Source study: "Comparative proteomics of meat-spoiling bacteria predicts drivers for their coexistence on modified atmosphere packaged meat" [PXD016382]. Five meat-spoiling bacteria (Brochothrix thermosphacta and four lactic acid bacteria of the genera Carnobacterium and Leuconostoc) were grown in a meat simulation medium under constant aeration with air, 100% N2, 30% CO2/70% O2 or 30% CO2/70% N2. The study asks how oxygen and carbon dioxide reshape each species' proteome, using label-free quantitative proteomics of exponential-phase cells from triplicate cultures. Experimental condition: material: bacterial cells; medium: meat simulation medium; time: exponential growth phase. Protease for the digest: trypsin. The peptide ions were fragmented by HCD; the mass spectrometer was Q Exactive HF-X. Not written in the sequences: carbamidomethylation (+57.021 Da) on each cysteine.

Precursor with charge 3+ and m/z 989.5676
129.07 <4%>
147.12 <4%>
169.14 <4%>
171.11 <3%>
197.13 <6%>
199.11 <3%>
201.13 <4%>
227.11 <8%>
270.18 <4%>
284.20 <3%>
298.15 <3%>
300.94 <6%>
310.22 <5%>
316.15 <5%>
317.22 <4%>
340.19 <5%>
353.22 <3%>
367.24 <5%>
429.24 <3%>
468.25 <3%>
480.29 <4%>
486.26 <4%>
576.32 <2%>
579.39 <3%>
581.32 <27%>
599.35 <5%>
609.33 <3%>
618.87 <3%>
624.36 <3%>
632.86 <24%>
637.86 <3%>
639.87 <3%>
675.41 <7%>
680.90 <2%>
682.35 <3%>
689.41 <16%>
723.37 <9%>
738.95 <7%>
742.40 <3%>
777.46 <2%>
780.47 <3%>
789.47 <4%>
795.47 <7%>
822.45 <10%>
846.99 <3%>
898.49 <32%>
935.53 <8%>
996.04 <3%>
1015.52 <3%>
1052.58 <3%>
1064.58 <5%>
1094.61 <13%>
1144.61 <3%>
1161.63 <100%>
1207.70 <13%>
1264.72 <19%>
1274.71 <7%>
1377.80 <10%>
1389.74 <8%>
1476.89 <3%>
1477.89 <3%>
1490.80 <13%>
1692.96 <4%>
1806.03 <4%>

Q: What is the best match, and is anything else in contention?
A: {"LNTYLHGVPVIGLVTDIPEIVNEYGIK": "fairly confident, 90%"}

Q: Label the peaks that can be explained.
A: 147.12 y1; 169.14 internal VP-CO; 171.11 internal IG; 197.13 internal VP; 199.11 internal PE-CO; 201.13 internal VT; 227.11 internal PE; 270.18 internal VIG; 284.20 internal IGL; 298.15 internal VTD-H2O; 310.22 internal PVI; 316.15 internal VTD; 317.22 y3; 340.19 internal IPE; 353.22 internal GVPV; 367.24 internal PVIG; 429.24 internal LVTD; 480.29 y4; 579.39 internal PVIGLV; 581.32 y10 2+; 609.33 y5; 632.86 b12 2+; 637.86 y11 2+; 680.90 b13-NH3 2+; 682.35 internal PEIVNE; 689.41 b13 2+; 723.37 y6; 738.95 b14 2+; 742.40 b6; 780.47 b15-H2O 2+; 789.47 b15 2+; 822.45 y7; 846.99 b16 2+; 898.49 b8; 935.53 y8; 1064.58 y9; 1094.61 b10; 1144.61 y10-NH3; 1161.63 y10; 1207.70 b11; 1264.72 b12; 1274.71 y11; 1377.80 b13; 1389.74 y12; 1476.89 b14; 1477.89 b14 M+1; 1490.80 y13; 1692.96 b16; 1806.03 b17

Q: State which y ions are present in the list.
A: y1, y3, y4, y5, y6, y7, y8, y9, y10, y11, y12 and y13.

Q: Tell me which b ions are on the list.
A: b6, b8, b10, b11, b12, b13, b14, b15, b16 and b17.

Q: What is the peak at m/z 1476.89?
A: Peak m/z 1476.89 -> b14: the first 14 residues (LNTYLHGVPVIGLV), charge 1+.